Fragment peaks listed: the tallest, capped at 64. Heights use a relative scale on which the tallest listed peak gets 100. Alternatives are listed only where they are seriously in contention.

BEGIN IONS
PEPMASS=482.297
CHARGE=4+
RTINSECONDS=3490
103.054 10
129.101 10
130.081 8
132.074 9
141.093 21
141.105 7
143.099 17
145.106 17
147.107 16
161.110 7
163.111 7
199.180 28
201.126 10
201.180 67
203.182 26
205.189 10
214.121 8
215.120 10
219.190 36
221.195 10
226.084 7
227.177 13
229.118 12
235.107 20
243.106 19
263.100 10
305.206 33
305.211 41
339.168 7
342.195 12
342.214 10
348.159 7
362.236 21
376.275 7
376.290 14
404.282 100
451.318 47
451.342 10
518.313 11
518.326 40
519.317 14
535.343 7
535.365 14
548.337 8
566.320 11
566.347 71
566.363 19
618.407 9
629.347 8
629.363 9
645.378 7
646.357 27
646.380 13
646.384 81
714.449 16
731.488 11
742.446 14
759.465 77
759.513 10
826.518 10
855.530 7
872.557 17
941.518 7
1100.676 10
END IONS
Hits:
1) [iTRAQ8plex]-VNQLIIDFLDK[iTRAQ8plex] (99%)
Mods: an iTRAQ 8-plex tag on the N-terminus and an iTRAQ 8-plex tag on K11
Elemental formula: C75[13C]14H148N20[15N]2O24
Explained intensity: 48%
Backbone bonds with an ion: 9 of 10
Order taken from the database: F8-L9
Peaks accounted for:
404.282 → b1
646.384 → b3
759.465 → b4
566.347 → y2
451.318 → y1
305.211 → tag ion
518.326 → b2
199.180 → LI-CO internal
872.557 → b5
742.446 → b4-NH3
376.290 → a1
227.177 → LI internal
229.118 → ID internal
1100.676 → b7
201.126 → ID-CO internal
629.363 → b3-NH3
548.337 → y2-H2O
941.518 → y5
855.530 → b5-NH3

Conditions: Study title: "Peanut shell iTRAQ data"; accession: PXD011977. The sample was taken from Arachis hypogaea. Sample details: run type: fraction series; material: shell; extract: high-pH reversed-phase peptide fraction; itraq channels: mixed treatment conditions. Proteins were cut into peptides with trypsin. Recorded on TripleTOF 5600.